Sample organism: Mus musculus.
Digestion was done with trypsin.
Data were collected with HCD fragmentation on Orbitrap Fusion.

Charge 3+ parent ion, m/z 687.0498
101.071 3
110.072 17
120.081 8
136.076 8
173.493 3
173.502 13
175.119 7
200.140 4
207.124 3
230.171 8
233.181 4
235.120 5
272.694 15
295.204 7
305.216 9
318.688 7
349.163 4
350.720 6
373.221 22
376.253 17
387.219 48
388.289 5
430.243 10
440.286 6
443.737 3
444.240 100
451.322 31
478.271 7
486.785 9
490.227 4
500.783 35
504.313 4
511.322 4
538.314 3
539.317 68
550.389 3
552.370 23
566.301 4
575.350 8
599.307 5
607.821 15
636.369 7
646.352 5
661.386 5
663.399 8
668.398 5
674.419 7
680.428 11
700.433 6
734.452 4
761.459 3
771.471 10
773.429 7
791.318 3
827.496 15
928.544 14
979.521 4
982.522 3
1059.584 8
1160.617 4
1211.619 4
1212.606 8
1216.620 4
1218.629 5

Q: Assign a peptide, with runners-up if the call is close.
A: (+304.21)-AYPHNLMTFQTK(+304.21) (99%)

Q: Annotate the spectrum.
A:
| m/z | ion |
|---|---|
| 444.240 | b5++ |
| 539.317 | b2 |
| 387.219 | b4++ |
| 500.783 | b6++ |
| 451.322 | y1 |
| 552.370 | y2 |
| 110.072 | imm H |
| 376.253 | b1 |
| 827.496 | y4 |
| 607.821 | b8-H2O++ |
| 928.544 | y5 |
| 680.428 | y3 |
| 305.216 | tag ion |
| 663.399 | y3-NH3 |
| 1059.584 | y6 |
| 120.081 | imm F |
| 136.076 | imm Y |
| 636.369 | b3 |
| 773.429 | b4 |
| 235.120 | internal-PH |
| 511.322 | a2 |
| 566.301 | b7++ |
| 349.163 | internal-PHN |
| 207.124 | internal-PH-CO |
| 101.071 | imm Q |

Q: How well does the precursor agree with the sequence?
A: Taking 687.0479 as the calculated m/z, the error equals +2.8 ppm.